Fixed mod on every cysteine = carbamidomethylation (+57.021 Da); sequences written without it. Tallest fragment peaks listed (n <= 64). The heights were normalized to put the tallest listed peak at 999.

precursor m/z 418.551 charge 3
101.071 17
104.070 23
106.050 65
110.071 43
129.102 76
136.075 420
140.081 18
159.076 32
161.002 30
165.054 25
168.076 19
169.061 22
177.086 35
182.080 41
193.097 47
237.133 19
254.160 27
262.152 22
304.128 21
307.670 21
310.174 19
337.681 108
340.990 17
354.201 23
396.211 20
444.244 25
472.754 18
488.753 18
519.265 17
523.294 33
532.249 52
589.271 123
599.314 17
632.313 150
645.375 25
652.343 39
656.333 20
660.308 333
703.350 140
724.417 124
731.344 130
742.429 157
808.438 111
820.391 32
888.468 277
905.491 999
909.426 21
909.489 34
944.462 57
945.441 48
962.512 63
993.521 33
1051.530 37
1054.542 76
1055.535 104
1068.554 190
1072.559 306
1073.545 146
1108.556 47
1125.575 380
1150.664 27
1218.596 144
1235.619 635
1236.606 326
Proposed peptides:
1) QGYPREGRKY | firm
Modifications: none | Chemical formula: C55H84N18O16 | Intensity explained: 55% | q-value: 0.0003 | Source protein: 5'-3' exoribonuclease 2 (XRN2, Q9H0D6) | Stretches of unproven order: G7-R8
Ions assigned: 905.491 -> y7, 136.075 -> imm. Y, 1125.575 -> y9, 1072.559 -> b9, 888.468 -> y7-NH3, 1068.554 -> y8, 703.350 -> a6, 731.344 -> b6, 724.417 -> int(PREGRK), 808.438 -> y6, 1055.535 -> b9-NH3, 1054.542 -> b9-H2O, 944.462 -> b8, 1108.556 -> y9-NH3, 182.080 -> y1, 652.343 -> y5, 1051.530 -> y8-NH3, 523.294 -> y4, 254.160 -> int(PR), 444.244 -> y7-H2O^2+, 169.061 -> b2-NH3, 262.152 -> y4^2+, 396.211 -> y6-NH3^2+, 310.174 -> y2, 168.076 -> b2-H2O, 101.071 -> a1

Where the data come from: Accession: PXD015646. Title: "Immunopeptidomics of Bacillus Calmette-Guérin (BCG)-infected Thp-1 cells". Experimental condition: organism: Homo sapiens infected with Mycobacterium bovis BCG; strain: THP-1; material: macrophage-like cells (PMA-differentiated); treatment: infection with BCG-GFP; extract: HLA class I-bound peptides (W6/32 immunoprecipitation); fraction: pooled odd HPLC fractions. Keep in mind that nobody digested this sample with a protease before measuring it. Instrument of acquisition: Orbitrap Fusion Lumos.